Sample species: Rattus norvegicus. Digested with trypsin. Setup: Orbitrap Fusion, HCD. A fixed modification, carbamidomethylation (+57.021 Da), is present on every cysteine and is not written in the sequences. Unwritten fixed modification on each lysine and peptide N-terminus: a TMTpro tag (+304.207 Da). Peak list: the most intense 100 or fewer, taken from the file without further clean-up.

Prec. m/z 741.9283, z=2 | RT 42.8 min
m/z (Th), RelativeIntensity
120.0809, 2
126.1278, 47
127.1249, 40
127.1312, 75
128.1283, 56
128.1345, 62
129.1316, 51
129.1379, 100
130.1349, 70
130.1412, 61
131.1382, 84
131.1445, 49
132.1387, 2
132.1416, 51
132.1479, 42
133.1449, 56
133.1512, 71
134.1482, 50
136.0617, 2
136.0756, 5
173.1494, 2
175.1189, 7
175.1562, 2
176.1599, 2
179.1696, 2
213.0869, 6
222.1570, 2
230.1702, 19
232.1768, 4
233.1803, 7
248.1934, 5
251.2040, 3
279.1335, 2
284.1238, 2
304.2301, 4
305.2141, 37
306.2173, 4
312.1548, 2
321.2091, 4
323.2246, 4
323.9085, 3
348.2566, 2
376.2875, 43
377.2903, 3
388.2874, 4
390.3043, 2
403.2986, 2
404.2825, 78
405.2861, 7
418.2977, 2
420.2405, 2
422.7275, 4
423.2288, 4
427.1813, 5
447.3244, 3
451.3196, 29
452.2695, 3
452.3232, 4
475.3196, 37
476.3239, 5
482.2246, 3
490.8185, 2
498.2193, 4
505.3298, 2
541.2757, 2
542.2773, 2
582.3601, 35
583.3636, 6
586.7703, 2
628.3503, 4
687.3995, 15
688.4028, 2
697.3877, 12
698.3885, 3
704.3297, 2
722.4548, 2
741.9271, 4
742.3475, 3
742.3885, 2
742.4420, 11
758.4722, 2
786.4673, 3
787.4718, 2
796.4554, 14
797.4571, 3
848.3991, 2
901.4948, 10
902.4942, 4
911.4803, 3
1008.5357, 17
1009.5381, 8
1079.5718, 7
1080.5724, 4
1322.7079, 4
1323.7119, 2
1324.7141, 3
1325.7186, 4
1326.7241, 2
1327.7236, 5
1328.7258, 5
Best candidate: VAPDVDMK, 99%
Modified residues: only the fixed ones | Molecular formula: C53[13C]14H113N11[15N]4O19S | Monoisotopic mass: 1481.8409 Da | Mass error: +0.8 ppm
Peak identities: [(126.1278, "reporter ion"), (127.1249, "reporter ion"), (127.1312, "reporter ion"), (128.1283, "reporter ion"), (128.1345, "reporter ion"), (129.1316, "reporter ion"), (129.1379, "reporter ion"), (130.1349, "reporter ion"), (130.1412, "reporter ion"), (131.1382, "reporter ion"), (131.1445, "reporter ion"), (132.1387, "reporter ion"), (132.1416, "reporter ion"), (132.1479, "reporter ion"), (133.1449, "reporter ion"), (133.1512, "reporter ion"), (134.1482, "reporter ion"), (213.0869, "PD internal"), (284.1238, "APD internal"), (305.2141, "cleaved tag"), (306.2173, "cleaved tag iso1"), (312.1548, "PDV internal"), (376.2875, "a1"), (377.2903, "a1 iso1"), (404.2825, "b1"), (405.2861, "b1 iso1"), (427.1813, "PDVD internal"), (447.3244, "a2"), (451.3196, "y1"), (452.3232, "y1 iso1"), (475.3196, "b2"), (476.3239, "b2 iso1"), (582.3601, "y2"), (583.3636, "y2 iso1"), (687.3995, "b4"), (688.4028, "b4 iso1"), (697.3877, "y3"), (698.3885, "y3 iso1"), (741.9271, "precursor++"), (758.4722, "a5"), (786.4673, "b5"), (787.4718, "b5 iso1"), (796.4554, "y4"), (797.4571, "y4 iso1"), (901.4948, "b6"), (902.4942, "b6 iso1"), (911.4803, "y5"), (1008.5357, "y6"), (1009.5381, "y6 iso1"), (1079.5718, "y7"), (1080.5724, "y7 iso1")]